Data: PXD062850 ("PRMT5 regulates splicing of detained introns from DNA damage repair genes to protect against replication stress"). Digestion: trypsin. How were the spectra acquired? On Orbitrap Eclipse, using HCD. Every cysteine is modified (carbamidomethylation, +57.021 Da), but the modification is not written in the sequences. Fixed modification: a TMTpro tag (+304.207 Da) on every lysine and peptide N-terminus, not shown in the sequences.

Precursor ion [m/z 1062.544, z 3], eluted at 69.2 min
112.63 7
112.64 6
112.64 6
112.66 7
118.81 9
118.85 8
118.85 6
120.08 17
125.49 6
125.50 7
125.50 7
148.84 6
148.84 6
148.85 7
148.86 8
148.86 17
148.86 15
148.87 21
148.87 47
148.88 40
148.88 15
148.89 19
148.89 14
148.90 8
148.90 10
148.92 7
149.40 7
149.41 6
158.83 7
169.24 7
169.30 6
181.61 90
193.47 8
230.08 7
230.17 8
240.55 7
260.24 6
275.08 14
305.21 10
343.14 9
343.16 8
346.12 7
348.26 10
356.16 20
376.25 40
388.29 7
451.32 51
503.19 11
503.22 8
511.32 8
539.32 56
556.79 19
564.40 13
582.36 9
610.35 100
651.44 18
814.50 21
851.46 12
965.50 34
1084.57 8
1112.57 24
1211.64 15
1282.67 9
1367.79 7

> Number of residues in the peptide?
24 amino acid residues.

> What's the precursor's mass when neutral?
3184.610 Da, i.e. (m/z − 1.00728) × 3.

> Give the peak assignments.
* 120.08 = immonium F
* 230.08 = internal DN
* 275.08 = internal CGG
* 305.21 = cleaved tag
* 343.16 = internal LDN
* 346.12 = internal ACGG
* 348.26 = a1
* 356.16 = internal PSGN
* 376.25 = b1
* 451.32 = y1
* 503.19 = internal DNIC
* 503.22 = internal PSGNF
* 511.32 = a2
* 539.32 = b2
* 564.40 = y2
* 582.36 = a3
* 610.35 = b3
* 651.44 = y3
* 814.50 = y4
* 851.46 = b6
* 965.50 = b7
* 1084.57 = a8
* 1112.57 = b8
* 1211.64 = b9
* 1282.67 = b10

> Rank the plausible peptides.
1. AYAPSGNFVACGGLDNICSIYSLK: confident

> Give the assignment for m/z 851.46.
That peak, m/z 851.46, is b6: the first 6 residues (AYAPSG), charge 1+.

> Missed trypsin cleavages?
None.